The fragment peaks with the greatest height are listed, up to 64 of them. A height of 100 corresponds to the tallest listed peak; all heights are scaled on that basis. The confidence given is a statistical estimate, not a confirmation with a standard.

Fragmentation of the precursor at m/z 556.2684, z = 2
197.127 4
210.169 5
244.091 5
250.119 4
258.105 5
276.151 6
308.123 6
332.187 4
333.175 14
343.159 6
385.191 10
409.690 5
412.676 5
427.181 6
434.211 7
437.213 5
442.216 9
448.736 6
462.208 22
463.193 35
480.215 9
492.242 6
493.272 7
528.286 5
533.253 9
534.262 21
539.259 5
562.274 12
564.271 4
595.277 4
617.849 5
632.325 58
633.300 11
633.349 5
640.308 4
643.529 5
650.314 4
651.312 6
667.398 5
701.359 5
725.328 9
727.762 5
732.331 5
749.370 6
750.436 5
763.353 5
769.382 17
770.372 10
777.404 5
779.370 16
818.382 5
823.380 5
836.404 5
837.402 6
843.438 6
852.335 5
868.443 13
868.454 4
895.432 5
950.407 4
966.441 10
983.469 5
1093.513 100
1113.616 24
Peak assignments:
276.15 → y2 +EK
333.18 → y3 +G
533.25 → y5 +AE
632.33 → y6 +V
769.38 → y7 +H
385.19 → y7^2
868.45 → y8 +V
983.47 → y9 +D
492.24 → y9^2
244.09 → b2 +QD
343.16 → b3 +V
480.22 → b4 +H
650.31 → b6 +VA
779.37 → b7 +E
836.40 → b8 +G
966.44 → y9-NH3
462.21 → b4-H2O
463.19 → b4-NH3
633.30 → b6-NH3
818.38 → b8-H2O
409.69 → b8-H2O^2
258.11 → internal AEG
437.21 → internal HVAE
Peptide: QDVHVAEGEK
Confidence: 99%
Elemental formula: C46H74N14O18
Calculated mass: 1110.5306 Da
Share of listed intensity explained: 43%
Bonds covered: 8 of 9
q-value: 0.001
Protein: Myosin light chain kinase, smooth muscle (Mylk, Q6PDN3)
Protein positions: 1127-1136
Taxon: Mus musculus
Measured neutral mass: 1110.522 Da
Order taken from the database: E9-K10

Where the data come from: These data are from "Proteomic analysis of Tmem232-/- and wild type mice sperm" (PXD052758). Biological source: Mus musculus. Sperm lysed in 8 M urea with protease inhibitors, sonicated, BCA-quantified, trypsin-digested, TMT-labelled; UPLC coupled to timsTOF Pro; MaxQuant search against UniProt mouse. Recorded for this sample: material: sperm from caudal epididymis; time: 8 weeks old; multiplexed genotypes: Tmem232 knockout and wild type. The peptides come from proteins digested with trypsin. Acquisition instrument: timsTOF Pro. Fragments with a clear isotope pattern were recalculated as singly charged ions.